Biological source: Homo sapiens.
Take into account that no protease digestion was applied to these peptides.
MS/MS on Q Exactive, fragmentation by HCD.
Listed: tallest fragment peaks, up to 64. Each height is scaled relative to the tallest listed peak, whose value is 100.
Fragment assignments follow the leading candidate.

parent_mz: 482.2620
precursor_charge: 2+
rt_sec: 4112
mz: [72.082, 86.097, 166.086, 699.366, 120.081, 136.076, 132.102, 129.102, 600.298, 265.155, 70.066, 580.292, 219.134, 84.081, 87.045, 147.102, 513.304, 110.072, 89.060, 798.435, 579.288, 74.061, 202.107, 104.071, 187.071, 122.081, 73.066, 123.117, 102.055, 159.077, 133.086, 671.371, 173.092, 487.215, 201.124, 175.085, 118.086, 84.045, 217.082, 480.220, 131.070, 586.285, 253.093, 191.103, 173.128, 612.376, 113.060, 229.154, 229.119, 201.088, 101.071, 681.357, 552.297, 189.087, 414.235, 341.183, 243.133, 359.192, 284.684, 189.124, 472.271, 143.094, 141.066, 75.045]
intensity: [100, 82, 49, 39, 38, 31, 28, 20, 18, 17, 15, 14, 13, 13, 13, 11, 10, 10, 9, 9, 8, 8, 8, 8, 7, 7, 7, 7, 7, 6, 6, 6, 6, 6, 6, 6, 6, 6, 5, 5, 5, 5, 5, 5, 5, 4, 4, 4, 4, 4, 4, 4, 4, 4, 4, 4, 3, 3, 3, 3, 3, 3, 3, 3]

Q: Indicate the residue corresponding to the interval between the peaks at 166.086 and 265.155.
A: Observed difference: 99.069. Matching residue: valine (V). Residue mass: 99.068.

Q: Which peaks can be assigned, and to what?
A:
| m/z | ion |
|---|---|
| 72.08 | Imm-V |
| 86.10 | Imm-L/I |
| 166.09 | y1 |
| 699.37 | b7 |
| 120.08 | Imm-F |
| 600.30 | b6 |
| 265.16 | y2 |
| 84.08 | Imm-K-NH3 |
| 798.44 | b8 |
| 187.07 | b2 |
| 102.06 | Imm-E |
| 159.08 | a2 |
| 671.37 | a7 |
| 487.22 | b5 |
| 201.12 | int. DI-CO |
| 84.05 | Imm-E-H2O |
| 229.12 | int. DI |
| 681.36 | b7-H2O |
| 414.24 | int. KGDI |
| 341.18 | b7-H2O++ |

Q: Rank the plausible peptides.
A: GEKGDIVVF [0.98]